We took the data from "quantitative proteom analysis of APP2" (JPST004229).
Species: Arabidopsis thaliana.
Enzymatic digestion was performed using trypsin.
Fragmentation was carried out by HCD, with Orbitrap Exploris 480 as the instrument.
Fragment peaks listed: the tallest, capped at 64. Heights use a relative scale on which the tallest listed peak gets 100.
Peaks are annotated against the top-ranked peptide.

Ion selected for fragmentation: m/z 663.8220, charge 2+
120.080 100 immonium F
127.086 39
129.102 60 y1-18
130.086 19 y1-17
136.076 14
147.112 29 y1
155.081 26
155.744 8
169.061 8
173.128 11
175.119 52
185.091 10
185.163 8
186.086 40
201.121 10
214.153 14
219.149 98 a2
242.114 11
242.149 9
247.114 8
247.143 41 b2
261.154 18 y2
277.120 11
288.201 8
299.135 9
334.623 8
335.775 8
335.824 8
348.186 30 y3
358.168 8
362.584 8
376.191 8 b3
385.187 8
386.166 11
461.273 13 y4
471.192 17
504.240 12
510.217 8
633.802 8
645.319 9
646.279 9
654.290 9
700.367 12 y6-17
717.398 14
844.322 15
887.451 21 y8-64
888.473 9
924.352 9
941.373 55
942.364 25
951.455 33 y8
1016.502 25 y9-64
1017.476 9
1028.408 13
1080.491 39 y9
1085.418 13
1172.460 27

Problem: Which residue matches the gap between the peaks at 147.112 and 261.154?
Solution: Observed difference: 114.042. Matching residue: asparagine (N). Residue mass: 114.043.

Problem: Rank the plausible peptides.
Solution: VFESM[+15.9949]QQLSNK 99%

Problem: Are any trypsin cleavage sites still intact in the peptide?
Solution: The peptide contains none.

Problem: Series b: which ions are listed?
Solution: b2 and b3.

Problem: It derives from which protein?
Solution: RGG repeats nuclear RNA binding protein A (RGGA, O23523), residues 256 to 266 (shared; other genes: 5).

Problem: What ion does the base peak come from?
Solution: The ion immonium F gives the peak at m/z 120.080; it corresponds to the immonium ion of phenylalanine.